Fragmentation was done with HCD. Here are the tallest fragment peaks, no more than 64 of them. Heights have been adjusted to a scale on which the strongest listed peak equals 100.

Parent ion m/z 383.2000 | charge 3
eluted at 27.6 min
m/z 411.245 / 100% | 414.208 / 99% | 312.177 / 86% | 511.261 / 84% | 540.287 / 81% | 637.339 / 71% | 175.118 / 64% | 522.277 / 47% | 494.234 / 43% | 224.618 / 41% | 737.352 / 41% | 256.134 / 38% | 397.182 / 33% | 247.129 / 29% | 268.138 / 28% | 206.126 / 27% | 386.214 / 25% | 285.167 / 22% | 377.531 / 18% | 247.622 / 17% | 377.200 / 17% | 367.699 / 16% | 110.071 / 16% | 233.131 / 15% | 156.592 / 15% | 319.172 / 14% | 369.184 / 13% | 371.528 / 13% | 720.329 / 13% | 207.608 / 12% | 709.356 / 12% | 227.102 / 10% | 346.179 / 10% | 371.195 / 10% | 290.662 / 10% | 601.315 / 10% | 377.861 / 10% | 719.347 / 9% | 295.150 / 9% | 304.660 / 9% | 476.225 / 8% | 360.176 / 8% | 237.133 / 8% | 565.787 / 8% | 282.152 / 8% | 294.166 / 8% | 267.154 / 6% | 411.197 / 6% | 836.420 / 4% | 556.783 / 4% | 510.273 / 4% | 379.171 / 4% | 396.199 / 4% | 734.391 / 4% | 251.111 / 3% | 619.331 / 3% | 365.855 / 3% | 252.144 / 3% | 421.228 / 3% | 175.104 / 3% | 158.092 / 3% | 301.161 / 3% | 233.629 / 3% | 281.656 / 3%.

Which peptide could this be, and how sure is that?
QREPPEVHR, 0.90

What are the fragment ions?
110.071 imm. H, 156.592 y2(2+), 158.092 y1-NH3, 175.118 y1, 206.126 y3(2+), 207.608 b3(2+), 227.102 internal-EP, 237.133 internal-VH, 247.129 b4-H2O(2+), 247.622 b4-NH3(2+), 256.134 b4(2+), 267.154 b2-H2O, 268.138 b2-NH3, 285.167 b2, 294.166 y2-H2O, 295.150 y2-NH3, 304.660 b5(2+), 312.177 y2, 319.172 y5(2+), 360.176 b6-H2O(2+), 367.699 y6(2+), 369.184 b6(2+), 377.200 p-H2O(3+), 377.531 p-NH3(3+), 386.214 a3, 396.199 b3-H2O, 397.182 b3-NH3, 411.245 y3, 414.208 b3, 494.234 b4-NH3, 510.273 y8(2+), 511.261 b4, 522.277 y4-H2O, 540.287 y4, 619.331 y5-H2O, 637.339 y5, 709.356 a6, 719.347 b6-H2O, 720.329 b6-NH3, 734.391 y6, 737.352 b6, 836.420 b7

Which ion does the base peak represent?
The signal at m/z 411.245 corresponds to y3, namely the last 3 residues (VHR), charge 1+.